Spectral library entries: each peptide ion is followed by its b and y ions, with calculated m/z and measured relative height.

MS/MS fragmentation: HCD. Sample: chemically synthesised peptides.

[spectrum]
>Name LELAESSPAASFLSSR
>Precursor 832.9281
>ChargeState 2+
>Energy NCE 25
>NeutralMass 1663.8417
m/e, RelativeIntensity, ion
175.119, 5, y_1+
243.134, 41, b_2+
262.151, 3, y_2+
349.183, 7, y_3+
356.218, 26, b_3+
427.255, 15, b_4+
462.267, 7, y_4+
468.251, 2, y_9++
556.298, 16, b_5+
609.336, 6, y_5+
643.330, 7, b_6+
655.323, 6, y_13++
696.367, 13, y_6+
711.865, 15, y_14++
730.362, 13, b_7+
767.405, 9, y_7+
776.386, 7, y_15++
827.415, 14, b_8+
838.442, 5, y_8+
935.495, 100, y_9+
1022.527, 38, y_10+
1109.559, 48, y_11+
1238.601, 28, y_12+
1309.638, 23, y_13+
1422.722, 7, y_14+

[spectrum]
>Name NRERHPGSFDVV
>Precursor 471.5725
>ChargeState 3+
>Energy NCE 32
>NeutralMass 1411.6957
m/e, RelativeIntensity, ion
118.086, 10, y_1+
217.155, 1, y_2+
271.151, 1, b_2+
278.651, 1, b_4++
347.181, 2, b_5++
400.194, 1, b_3+
424.218, 1, b_7++
467.734, 3, b_8++
541.268, 3, b_9++
556.295, 2, b_4+
598.781, 100, b_10++
648.316, 5, b_11++

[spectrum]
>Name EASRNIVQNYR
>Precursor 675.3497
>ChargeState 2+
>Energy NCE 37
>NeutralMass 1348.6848
m/e, RelativeIntensity, ion
175.119, 100, y_1+
444.220, 17, b_4+
580.284, 38, y_4+
610.828, 40, y_10++
671.347, 22, b_6+
679.352, 83, y_5+
770.416, 50, b_7+
792.436, 33, y_6+
898.474, 37, b_8+
906.479, 70, y_7+
1012.517, 36, b_9+

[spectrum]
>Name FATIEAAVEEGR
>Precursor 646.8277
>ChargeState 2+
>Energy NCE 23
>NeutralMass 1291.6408
m/e, RelativeIntensity, ion
175.119, 2, y_1+
219.113, 39, b_2+
232.140, 11, y_2+
320.160, 48, b_3+
361.183, 13, y_3+
430.709, 4, y_8++
433.245, 13, b_4+
487.251, 6, y_9++
490.226, 39, y_4+
537.775, 22, y_10++
562.287, 13, b_5+
573.293, 3, y_11++
589.294, 43, y_5+
633.324, 9, b_6+
660.331, 57, y_6+
704.361, 8, b_7+
731.368, 70, y_7+
803.430, 5, b_8+
860.411, 100, y_8+
932.472, 2, b_9+
973.495, 28, y_9+
1061.515, 1, b_10+
1074.543, 31, y_10+
1145.580, 3, y_11+

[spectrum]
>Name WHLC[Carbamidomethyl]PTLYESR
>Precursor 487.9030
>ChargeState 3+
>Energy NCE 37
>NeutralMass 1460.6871
m/e, RelativeIntensity, ion
175.119, 86, y_1+
262.151, 61, y_2+
324.146, 51, b_2+
391.194, 41, y_3+
437.230, 43, b_3+
536.258, 5, b_8++
554.257, 100, y_4+
597.260, 29, b_4+
667.341, 44, y_5+
768.389, 8, y_6+
795.361, 3, b_6+

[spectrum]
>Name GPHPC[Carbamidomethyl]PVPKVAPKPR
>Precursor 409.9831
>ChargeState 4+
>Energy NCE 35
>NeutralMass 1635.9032
m/e, RelativeIntensity, ion
136.589, 2, y_2++
155.081, 4, b_2+
175.119, 13, y_1+
249.163, 11, y_4++
272.172, 44, y_2+
275.116, 14, b_5++
284.682, 6, y_5++
292.140, 29, b_3+
298.196, 12, y_8+++
323.642, 17, b_6++
334.216, 5, y_6++
363.569, 1, y_10+++
373.176, 2, b_7++
389.193, 5, b_4+
398.264, 23, y_7++
400.267, 6, y_3+
416.913, 1, y_11+++
446.790, 96, y_8++
449.264, 8, y_12+++
485.750, 1, b_9++
488.271, 1, b_14+++
494.950, 3, y_13+++
496.324, 3, y_9++
497.319, 64, y_4+
535.284, 2, b_10++
544.851, 9, y_10++
549.224, 100, b_5+
568.357, 58, y_5+
570.803, 2, b_11++
624.866, 4, y_11++
646.277, 3, b_6+
667.425, 77, y_6+
673.392, 1, y_12++
745.345, 7, b_7+
795.520, 12, y_7+
892.573, 10, y_8+

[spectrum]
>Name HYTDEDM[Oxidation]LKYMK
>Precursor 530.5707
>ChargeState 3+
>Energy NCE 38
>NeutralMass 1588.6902
m/e, RelativeIntensity, ion
147.113, 66, y_1+
278.153, 29, y_2+
285.159, 4, y_4++
301.130, 100, b_2+
341.701, 3, y_5++
402.177, 9, b_3+
415.219, 6, y_6++
441.217, 44, y_3+
517.204, 43, b_4+
569.312, 30, y_4+
646.247, 13, b_5+
656.779, 7, b_10++
682.396, 14, y_5+
726.823, 2, y_11++
761.274, 41, b_6+
829.431, 5, y_6+
908.309, 16, b_7+
944.458, 4, y_7+
1021.393, 13, b_8+
1188.527, 3, y_9+

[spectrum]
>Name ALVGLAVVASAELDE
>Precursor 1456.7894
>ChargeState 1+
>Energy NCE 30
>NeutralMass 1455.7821
m/e, RelativeIntensity, ion
284.197, 11, b_3+
341.218, 37, b_4+
454.302, 35, b_5+
525.340, 100, b_6+
624.408, 86, b_7+
723.476, 33, b_8+
794.513, 15, b_9+
833.389, 5, y_8+
881.545, 11, b_10+

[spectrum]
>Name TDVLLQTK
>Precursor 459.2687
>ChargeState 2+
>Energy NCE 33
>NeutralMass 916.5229
m/e, RelativeIntensity, ion
147.113, 63, y_1+
217.082, 100, b_2+
248.160, 31, y_2+
316.150, 20, b_3+
376.219, 23, y_3+
489.303, 80, y_4+
602.387, 95, y_5+
701.456, 66, y_6+
816.483, 32, y_7+

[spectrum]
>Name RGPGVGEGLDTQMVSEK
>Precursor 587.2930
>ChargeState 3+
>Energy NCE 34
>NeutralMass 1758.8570
m/e, RelativeIntensity, ion
147.113, 50, y_1+
214.130, 4, b_2+
234.140, 5, b_5++
262.651, 5, b_6++
276.155, 6, y_2+
327.172, 6, b_7++
355.683, 5, b_8++
363.187, 26, y_3+
368.204, 34, b_4+
462.256, 15, y_4+
467.272, 44, b_5+
524.294, 44, b_6+
554.271, 4, y_10++
649.812, 8, b_13++
653.337, 32, b_7+
699.346, 33, b_14++
710.358, 100, b_8+
807.383, 3, b_16++
823.442, 16, b_9+
937.430, 8, y_8+
938.469, 9, b_10+

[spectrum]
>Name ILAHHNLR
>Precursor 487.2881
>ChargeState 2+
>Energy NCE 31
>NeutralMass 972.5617
m/e, RelativeIntensity, ion
175.119, 17, y_1+
227.175, 22, b_2+
338.686, 100, y_5++
374.204, 84, y_6++
402.246, 21, y_3+
430.746, 66, y_7++
539.305, 100, y_4+
676.364, 42, y_5+
747.401, 88, y_6+
860.485, 24, y_7+

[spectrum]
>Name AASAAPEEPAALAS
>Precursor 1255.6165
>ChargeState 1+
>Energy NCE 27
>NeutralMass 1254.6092
m/e, RelativeIntensity, ion
301.151, 10, b_4+
372.188, 26, b_5+
469.241, 9, b_6+
529.298, 99, y_6+
598.283, 9, b_7+
658.341, 11, y_7+
727.326, 41, b_8+
824.378, 7, b_9+
884.436, 100, y_9+
895.416, 16, b_10+
955.473, 19, y_10+
966.453, 28, b_11+
1079.537, 25, b_12+
1150.574, 14, b_13+